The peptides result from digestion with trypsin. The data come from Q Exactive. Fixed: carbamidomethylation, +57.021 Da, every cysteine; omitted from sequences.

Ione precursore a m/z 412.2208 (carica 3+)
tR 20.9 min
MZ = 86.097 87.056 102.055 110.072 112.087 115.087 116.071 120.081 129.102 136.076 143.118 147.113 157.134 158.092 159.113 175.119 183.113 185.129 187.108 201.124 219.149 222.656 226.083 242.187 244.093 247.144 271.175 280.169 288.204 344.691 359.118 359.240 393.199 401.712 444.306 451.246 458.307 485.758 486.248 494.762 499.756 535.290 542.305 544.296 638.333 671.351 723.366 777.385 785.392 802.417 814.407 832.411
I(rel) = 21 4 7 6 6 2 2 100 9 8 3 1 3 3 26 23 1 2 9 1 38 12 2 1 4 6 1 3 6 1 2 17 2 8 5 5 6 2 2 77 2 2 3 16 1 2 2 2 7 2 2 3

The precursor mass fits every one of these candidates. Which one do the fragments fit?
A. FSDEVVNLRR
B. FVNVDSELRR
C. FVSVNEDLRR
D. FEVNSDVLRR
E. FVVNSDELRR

FVSVNEDLRR, option C. Matched b and y ion counts: 4 for A, 6 for B, 11 for C, 4 for D and 7 for E.

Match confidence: high
Peak identities:
- 86.097: imm. L/I
- 87.056: imm. N
- 102.055: imm. E
- 112.087: imm. R-NH3
- 120.081: imm. F
- 158.092: y1-NH3
- 159.113: VS-CO internal
- 175.119: y1
- 187.108: VS internal
- 219.149: a2
- 222.656: y3^2
- 226.083: NE-H2O internal
- 244.093: NE internal
- 247.144: b2
- 280.169: y4^2
- 344.691: y5^2
- 359.118: NED internal
- 393.199: y6-NH3^2
- 401.712: y6^2
- 444.306: y3
- 451.246: y7^2
- 485.758: y8-H2O^2
- 486.248: y8-NH3^2
- 494.762: y8^2
- 535.290: y9-H2O^2
- 542.305: y4-NH3
- 544.296: y9^2
- 671.351: y5-NH3
- 785.392: y6-NH3
- 802.417: y6